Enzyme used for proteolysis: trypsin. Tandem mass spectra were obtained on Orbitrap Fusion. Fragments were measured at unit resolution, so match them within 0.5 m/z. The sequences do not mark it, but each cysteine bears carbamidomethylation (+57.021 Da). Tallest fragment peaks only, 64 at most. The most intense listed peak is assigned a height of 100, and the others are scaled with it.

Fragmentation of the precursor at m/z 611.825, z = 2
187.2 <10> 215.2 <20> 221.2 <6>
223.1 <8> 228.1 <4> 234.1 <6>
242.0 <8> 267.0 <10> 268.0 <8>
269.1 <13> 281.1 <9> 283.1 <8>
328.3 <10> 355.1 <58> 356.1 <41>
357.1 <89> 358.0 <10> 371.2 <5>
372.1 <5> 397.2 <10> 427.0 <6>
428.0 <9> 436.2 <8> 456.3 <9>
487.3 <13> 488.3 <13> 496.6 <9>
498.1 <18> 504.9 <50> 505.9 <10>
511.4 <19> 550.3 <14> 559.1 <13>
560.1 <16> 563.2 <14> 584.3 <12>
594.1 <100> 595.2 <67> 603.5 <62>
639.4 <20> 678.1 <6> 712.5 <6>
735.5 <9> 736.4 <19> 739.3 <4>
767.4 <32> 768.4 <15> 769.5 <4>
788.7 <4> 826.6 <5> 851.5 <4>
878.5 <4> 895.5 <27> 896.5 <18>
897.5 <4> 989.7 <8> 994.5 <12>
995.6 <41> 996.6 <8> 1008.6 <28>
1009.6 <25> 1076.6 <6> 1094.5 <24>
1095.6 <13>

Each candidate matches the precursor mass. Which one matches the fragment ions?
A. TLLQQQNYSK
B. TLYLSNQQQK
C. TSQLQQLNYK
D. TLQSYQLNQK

A

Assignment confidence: 99%
Marked peaks: {"234.1": "y2 +SK", "397.2": "y3 +Y", "511.4": "y4 +N", "639.4": "y5 +Q", "767.4": "y6 +Q", "895.5": "y7 +Q", "1008.6": "y8 +L", "504.9": "y8^2", "215.2": "b2 +TL", "328.3": "b3 +L", "456.3": "b4 +Q", "584.3": "b5 +Q", "712.5": "b6 +Q", "826.6": "b7 +N", "989.7": "b8 +Y", "1076.6": "b9 +S", "878.5": "y7-17", "187.2": "a2", "768.4": "y6 iso1", "896.5": "y7 iso1"}